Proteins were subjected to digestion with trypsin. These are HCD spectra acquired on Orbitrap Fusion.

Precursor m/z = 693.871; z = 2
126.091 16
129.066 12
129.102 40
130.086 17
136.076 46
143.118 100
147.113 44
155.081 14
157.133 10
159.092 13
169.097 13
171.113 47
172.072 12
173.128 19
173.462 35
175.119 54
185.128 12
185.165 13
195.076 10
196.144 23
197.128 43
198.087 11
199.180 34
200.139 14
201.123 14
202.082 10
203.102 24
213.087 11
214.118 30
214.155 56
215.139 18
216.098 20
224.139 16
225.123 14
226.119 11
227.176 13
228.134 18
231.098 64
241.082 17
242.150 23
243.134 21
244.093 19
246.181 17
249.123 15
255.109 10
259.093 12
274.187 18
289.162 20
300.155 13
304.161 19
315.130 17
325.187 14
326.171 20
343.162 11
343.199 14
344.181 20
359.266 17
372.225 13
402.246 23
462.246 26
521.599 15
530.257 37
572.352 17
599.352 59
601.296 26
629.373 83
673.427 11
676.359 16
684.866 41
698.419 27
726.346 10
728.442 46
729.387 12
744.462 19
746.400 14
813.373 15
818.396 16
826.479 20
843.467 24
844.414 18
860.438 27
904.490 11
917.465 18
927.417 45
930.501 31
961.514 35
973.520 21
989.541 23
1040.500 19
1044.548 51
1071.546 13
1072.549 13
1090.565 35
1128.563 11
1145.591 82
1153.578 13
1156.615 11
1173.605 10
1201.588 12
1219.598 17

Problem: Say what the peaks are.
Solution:
- 175.119: y1
- 289.162: y2
- 402.246: y3
- 572.352: y5
- 629.373: y6
- 728.442: y7
- 843.467: y8
- 930.501: y9
- 1044.548: y10
- 1145.591: y11
- 242.150: b2
- 343.199: b3
- 1128.563: y11-NH3
- 224.139: b2-H2O
- 225.123: b2-NH3
- 325.187: b3-H2O
- 326.171: b3-NH3
- 214.155: a2
- 684.866: parent-H2O^2
- 214.118: int VGG
- 228.134: int GGI

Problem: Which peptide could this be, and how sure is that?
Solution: QLTNSDVGGIINR
Confidence: very strong

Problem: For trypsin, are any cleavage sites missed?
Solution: Count: 0.

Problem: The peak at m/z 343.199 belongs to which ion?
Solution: The signal at m/z 343.199 corresponds to b3, namely the first 3 residues (QLT), charge 1+.

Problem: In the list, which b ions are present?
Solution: b2 and b3.